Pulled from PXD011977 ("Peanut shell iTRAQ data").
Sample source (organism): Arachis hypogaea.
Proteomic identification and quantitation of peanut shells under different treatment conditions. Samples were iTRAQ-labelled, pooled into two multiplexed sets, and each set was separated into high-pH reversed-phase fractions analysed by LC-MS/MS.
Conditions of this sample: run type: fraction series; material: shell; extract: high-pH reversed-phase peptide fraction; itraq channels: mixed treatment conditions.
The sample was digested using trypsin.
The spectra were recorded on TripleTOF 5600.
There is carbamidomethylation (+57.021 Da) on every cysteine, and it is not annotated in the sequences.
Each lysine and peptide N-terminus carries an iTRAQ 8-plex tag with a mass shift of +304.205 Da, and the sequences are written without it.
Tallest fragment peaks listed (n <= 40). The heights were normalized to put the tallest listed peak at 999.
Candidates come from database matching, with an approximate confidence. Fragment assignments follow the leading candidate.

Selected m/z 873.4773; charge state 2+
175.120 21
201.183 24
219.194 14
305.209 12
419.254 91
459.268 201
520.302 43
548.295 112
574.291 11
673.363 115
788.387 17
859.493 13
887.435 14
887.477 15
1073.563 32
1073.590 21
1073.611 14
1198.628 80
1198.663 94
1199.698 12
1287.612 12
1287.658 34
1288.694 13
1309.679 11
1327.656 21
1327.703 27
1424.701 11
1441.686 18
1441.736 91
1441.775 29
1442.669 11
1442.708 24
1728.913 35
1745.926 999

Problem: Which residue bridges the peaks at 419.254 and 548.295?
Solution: Peak-to-peak difference 129.041; matches glutamate (E), residue mass 129.043.

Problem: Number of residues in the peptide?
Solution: Peptide length = 13 residues.

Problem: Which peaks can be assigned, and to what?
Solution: y1 (175.120) | y4 (459.268) | y5 (574.291) | y6 (673.363) | y7 (788.387) | y11 (1198.628) | y12 (1327.703) | b1 (419.254) | b2 (548.295) | b5 (859.493) | b7 (1073.590) | b9 (1287.658) | y12-H2O (1309.679) | a2 (520.302) | precursor (1745.926)

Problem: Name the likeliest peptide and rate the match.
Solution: NEPTIVDVDLGNR
Match confidence: high

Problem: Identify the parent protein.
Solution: 3-dehydroquinate synthase, chloroplastic (Ahy_Scaffold1g107126, A0A444WUN5), residues 75 to 87.

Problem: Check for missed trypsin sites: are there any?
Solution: There are none.

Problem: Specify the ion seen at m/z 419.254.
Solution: The peak at m/z 419.254 is assigned to b1, which represents the first residue (N), charge 1+.

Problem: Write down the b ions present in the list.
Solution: b1, b2, b5, b7 and b9.